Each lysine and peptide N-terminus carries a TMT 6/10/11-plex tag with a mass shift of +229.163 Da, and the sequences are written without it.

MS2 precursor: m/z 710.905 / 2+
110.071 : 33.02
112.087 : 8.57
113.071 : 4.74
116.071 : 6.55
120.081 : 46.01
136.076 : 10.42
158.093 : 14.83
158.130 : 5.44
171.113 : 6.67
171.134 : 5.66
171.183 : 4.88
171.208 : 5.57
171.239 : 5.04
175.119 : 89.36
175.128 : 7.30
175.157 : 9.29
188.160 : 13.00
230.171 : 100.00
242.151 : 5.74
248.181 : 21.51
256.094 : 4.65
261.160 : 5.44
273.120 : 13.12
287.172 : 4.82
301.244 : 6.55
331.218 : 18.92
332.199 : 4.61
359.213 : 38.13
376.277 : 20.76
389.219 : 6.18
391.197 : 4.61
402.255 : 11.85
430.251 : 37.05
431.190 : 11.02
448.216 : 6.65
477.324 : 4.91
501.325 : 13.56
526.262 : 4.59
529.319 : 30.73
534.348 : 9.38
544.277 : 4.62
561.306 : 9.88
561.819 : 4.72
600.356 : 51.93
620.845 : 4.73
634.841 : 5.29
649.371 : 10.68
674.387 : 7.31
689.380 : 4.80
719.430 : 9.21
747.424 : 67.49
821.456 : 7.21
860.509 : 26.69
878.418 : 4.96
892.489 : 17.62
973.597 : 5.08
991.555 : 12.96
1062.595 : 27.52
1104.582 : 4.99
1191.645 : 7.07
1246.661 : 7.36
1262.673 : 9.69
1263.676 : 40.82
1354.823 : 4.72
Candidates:
1. EAVAFLLGTDR | 99%
Modified residues: only the fixed ones; Formula: C61[13C]4H106N15[15N]O19; Matched intensity: 71%; Organism: Homo sapiens; Residues the ladder does not order: T9-D10
Assignments: whole tag 230.17, y1 175.12, b5 747.42, b4 600.36, imm F 120.08, b1 359.21, b2 430.25, b3 529.32, y10 1062.60, b6 860.51, a1 331.22, y8 892.49, y1-NH3 158.09, a3 501.33, y2-NH3 273.12, y9 991.56, a2 402.26, y4-NH3 431.19, y5 561.31, a5 719.43, imm R-NH3 112.09, y6 674.39, y7 821.46, internal-AV 171.11, y4 448.22, internal-AVAF 389.22, internal-AVA 242.15, internal-FL 261.16, b7 973.60, y5-NH3 544.28, internal-AFL 332.20, y3 391.20

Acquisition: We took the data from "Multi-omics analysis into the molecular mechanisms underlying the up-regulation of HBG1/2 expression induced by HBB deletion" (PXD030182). The material is from Homo sapiens. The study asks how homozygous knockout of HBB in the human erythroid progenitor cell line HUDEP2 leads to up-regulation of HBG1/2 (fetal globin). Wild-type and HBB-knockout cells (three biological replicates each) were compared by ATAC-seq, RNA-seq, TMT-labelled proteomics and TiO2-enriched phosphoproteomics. Experimental condition: strain: HUDEP2; material: cells; mixed conditions: wild type and HBB knockout. The digest was prepared with trypsin. Recorded with HCD fragmentation (instrument: LTQ Orbitrap).